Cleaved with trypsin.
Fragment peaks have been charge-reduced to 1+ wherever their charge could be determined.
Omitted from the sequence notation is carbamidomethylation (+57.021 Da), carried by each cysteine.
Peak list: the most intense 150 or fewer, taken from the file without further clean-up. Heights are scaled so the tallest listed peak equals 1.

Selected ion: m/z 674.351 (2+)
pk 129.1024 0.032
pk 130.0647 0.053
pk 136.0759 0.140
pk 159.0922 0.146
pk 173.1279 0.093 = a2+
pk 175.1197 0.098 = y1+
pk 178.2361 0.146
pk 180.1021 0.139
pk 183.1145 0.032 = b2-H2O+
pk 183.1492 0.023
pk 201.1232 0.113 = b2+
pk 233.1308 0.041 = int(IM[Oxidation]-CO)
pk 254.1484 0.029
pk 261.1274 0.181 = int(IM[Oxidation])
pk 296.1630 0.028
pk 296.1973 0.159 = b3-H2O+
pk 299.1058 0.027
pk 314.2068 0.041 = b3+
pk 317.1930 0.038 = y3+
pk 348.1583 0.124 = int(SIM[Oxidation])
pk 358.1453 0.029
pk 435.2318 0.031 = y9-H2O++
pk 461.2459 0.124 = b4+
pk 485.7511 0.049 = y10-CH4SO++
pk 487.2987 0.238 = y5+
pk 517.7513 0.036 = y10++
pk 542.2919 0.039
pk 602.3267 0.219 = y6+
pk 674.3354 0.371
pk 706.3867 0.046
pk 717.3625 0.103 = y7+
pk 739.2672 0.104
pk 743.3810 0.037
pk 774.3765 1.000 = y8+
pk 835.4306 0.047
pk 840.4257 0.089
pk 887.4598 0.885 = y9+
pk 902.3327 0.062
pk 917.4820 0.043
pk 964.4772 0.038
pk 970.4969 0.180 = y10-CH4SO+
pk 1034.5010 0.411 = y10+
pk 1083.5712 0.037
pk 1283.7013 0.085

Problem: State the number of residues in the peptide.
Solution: It has 13 residues.

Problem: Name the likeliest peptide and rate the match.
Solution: LSIM[Oxidation]LGDDGLAAR
Posterior probability: 99%
Could also be: none in contention

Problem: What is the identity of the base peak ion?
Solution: m/z 774.3765: y8+, the last 8 residues (GDDGLAAR), charge 1+.

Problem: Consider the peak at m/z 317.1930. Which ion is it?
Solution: m/z 317.1930 = y3+; the last 3 residues (AAR), charge 1+.

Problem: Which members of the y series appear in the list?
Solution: y1, y3, y5, y6, y7, y8, y9 and y10.

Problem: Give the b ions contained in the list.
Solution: b2, b3 and b4.